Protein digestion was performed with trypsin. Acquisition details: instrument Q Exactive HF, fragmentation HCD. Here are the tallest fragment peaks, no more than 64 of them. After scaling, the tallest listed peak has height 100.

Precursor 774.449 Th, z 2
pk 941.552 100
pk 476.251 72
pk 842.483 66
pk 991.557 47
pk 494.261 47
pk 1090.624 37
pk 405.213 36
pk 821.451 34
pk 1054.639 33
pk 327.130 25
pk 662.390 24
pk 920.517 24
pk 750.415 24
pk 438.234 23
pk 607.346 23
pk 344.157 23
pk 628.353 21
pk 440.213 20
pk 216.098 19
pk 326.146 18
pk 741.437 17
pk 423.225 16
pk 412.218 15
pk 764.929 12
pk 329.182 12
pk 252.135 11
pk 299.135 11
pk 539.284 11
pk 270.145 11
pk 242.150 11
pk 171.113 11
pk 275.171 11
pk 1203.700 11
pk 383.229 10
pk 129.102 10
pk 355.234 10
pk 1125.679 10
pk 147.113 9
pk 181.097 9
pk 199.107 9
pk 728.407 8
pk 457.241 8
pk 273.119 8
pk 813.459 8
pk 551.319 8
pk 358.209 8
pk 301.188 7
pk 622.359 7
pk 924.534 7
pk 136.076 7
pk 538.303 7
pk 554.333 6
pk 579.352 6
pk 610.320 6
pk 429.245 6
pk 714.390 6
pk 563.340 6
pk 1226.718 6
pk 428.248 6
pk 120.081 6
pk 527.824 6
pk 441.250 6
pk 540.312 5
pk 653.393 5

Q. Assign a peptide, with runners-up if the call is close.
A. (pyro)-QLPTAIVTINRPNK (99%)

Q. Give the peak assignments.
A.
y1-H2O 129.102
y1 147.113
internal PT-CO 171.113
internal PT-H2O 181.097
internal PT 199.107
internal PTA-H2O 252.135
internal PTA 270.145
internal TIN 329.182
y3 358.209
internal LPTA 383.229
b4-H2O 405.213
b4 423.225
internal VTIN 428.248
b5-H2O 476.251
b5 494.261
y9++ 527.824
y10-H2O++ 554.333
y10++ 563.340
a6 579.352
b6 607.346
y5 628.353
y12++ 662.390
y6 741.437
y7 842.483
y8-NH3 924.534
y8 941.552
y9 1054.639
y10 1125.679
y11 1226.718

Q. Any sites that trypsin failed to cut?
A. None.

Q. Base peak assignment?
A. m/z 941.552 = y8; the last 8 residues (VTINRPNK), charge 1+.

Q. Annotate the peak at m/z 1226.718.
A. The signal at m/z 1226.718 is annotated y11: the last 11 residues (TAIVTINRPNK), charge 1+.